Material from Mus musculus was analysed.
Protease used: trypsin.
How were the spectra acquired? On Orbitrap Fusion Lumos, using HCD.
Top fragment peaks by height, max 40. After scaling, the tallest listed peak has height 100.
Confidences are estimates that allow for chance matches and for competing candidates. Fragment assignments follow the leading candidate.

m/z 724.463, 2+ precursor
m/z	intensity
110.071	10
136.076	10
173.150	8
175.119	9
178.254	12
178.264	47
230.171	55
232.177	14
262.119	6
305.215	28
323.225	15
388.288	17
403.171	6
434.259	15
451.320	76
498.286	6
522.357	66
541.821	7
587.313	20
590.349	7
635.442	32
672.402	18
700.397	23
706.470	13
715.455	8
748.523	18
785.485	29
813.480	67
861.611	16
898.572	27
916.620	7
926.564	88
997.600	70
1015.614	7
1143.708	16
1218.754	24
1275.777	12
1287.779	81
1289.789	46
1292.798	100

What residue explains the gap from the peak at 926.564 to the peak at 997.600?
Spacing 71.036 -> alanine (A), residue mass 71.037.

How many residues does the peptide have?
Its length is 7 residues.

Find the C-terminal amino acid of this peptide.
Lysine, written K.

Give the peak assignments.
ion	m/z
y1	451.320
y2	522.357
y3	635.442
y4	748.523
y5	861.611
b1	434.259
b2	587.313
b3	700.397
b4	813.480
b5	926.564
b6	997.600
a3	672.402
a4	785.485
a5	898.572
precursor-18^2	715.455
H immonium	110.071
intact tag	305.215

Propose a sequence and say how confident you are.
[+304.2071]-EH[+15.9949]LLLAK[+304.2071] (90%)

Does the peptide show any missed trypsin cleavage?
No missed sites.